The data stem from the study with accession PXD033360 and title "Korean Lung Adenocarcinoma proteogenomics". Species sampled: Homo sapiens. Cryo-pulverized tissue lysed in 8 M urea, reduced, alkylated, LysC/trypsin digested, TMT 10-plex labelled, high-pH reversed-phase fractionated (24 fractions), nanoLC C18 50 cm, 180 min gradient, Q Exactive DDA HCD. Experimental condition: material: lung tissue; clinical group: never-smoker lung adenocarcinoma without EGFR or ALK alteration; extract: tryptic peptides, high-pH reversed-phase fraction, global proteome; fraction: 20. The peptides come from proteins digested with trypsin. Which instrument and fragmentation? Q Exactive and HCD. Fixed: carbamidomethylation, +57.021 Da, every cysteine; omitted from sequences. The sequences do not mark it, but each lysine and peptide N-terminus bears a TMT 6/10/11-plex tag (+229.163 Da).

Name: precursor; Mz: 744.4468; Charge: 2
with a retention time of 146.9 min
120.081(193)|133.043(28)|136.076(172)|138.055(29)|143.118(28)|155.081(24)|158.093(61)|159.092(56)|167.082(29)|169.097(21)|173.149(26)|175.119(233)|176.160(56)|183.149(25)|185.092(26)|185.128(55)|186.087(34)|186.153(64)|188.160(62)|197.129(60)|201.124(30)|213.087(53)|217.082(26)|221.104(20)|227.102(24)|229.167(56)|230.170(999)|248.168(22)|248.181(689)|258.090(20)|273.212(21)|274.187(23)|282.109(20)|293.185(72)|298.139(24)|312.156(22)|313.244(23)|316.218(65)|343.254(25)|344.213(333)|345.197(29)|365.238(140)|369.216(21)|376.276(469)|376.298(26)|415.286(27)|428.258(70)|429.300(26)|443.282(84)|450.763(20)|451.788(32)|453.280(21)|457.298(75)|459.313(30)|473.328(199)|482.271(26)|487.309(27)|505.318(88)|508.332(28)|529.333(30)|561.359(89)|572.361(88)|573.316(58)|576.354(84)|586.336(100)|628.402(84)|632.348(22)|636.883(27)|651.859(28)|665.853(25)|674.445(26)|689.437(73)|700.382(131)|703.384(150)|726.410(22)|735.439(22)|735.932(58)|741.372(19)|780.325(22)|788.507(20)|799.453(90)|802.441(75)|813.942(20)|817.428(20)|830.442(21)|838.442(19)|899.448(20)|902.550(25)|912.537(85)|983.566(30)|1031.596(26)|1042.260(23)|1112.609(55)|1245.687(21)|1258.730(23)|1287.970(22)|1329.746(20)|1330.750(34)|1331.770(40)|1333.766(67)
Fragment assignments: 230.170 [intact tag] | 376.276 [y1] | 344.213 [b1] | 700.382 [b4] | 586.336 [b3] | 799.453 [b5] | 505.318 [y2] | 912.537 [b6] | 576.354 [y3] | 457.298 [b2] | 689.437 [y4] | 316.218 [a1] | 735.932 [prec-NH3++] | 1112.609 [b8] | 983.566 [b7] | 487.309 [y2-H2O] | 429.300 [a2] | 1031.596 [y7] | 902.550 [y6] | 735.439 [prec-H2O++] | 788.507 [y5]
First choice: NLENVLAEK
ID confidence: 99%
Close rivals: none close
Modifications: only the fixed ones | Molecular formula: C60[13C]8H116N14[15N]2O20 | Intensity explained: 40% | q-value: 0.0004 | From protein: Ninein (NIN, Q8N4C6) | Protein's organism: Homo sapiens | Observed mass: 1486.879 Da